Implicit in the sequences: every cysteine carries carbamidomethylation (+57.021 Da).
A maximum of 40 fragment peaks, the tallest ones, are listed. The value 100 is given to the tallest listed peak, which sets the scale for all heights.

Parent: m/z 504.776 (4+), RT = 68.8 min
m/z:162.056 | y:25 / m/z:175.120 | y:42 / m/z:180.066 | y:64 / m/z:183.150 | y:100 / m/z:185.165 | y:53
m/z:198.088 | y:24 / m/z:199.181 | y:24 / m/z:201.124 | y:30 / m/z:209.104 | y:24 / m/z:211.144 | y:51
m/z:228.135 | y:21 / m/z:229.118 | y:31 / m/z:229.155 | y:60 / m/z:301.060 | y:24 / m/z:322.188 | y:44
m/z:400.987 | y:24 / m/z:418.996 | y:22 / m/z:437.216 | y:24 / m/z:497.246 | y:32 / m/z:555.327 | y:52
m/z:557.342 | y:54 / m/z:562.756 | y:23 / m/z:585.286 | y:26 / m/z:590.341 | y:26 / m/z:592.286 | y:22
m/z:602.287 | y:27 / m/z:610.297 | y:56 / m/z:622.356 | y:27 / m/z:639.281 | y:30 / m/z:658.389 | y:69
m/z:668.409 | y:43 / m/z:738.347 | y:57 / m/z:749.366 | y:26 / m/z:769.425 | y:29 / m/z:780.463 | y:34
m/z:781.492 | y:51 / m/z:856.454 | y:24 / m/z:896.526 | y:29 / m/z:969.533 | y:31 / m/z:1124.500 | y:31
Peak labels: 557.34 (y5); 590.34 (y11^2); 639.28 (b5); 738.35 (b6); 769.43 (y7); 856.45 (y8); 969.53 (y9)
Sequence: KYSEMVVPILSPDPAKNK
How sure: fairly high, 90%
Modifications: none
Calculated mass: 2015.0761 Da
Protein: Cytochrome f (petA, P23577)
Taxon: Chlamydomonas reinhardtii
Stretches of unproven order: K1-M5, P8-I9, P12-D13, P14-K18

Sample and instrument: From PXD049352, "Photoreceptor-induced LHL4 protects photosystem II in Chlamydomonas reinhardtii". The specimen is from Chlamydomonas reinhardtii. Proteins were proteolysed with trypsin. Acquired on Orbitrap Exploris 480.